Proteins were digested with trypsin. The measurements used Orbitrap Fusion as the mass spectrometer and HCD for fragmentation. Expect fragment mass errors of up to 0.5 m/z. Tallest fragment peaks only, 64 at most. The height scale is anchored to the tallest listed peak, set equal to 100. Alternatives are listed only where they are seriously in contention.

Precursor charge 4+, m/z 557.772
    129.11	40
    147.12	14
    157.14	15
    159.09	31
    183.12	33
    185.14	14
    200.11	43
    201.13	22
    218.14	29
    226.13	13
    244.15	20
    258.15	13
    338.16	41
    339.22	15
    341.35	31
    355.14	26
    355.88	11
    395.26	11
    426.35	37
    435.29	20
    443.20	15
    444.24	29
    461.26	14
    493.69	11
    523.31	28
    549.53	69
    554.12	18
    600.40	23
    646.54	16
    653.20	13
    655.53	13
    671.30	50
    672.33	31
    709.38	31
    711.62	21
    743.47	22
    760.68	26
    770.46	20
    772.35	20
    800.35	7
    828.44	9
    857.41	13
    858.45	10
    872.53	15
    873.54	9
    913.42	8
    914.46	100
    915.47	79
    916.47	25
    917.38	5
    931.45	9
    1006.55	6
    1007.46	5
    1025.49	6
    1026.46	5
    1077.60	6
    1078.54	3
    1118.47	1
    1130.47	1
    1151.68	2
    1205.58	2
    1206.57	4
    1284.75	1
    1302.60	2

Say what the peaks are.
147.12 y1, 218.14 y2, 461.26 y4, 1006.55 y9, 1077.60 y10, 1206.57 y11, 760.68 y14^2, 258.15 b2, 395.26 b3, 523.31 b4, 709.38 b5, 355.14 b5^2, 1151.68 b9, 671.30 b17^3, 129.11 y1-H2O, 200.11 y2-H2O, 443.20 y4-H2O, 444.24 y4-NH3, 770.46 y7-H2O, 1205.58 b10-NH3, 646.54 b11-H2O^2, 655.53 b11^2 or y6-H2O, 159.09 Imm-W, 1078.54 y10 13C

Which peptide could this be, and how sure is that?
* TRHQWPSEEASMDLVKDAK (prob. 0.99)

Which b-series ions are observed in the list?
b2, b3, b4, b5, b9 and b17.

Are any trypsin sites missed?
2, located after R2 and K16.

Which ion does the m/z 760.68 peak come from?
The identity of the m/z 760.68 peak is y14^2: the last 14 residues (PSEEASMDLVKDAK), charge 2+.

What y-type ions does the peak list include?
y1, y2, y4, y9, y10, y11 and y14.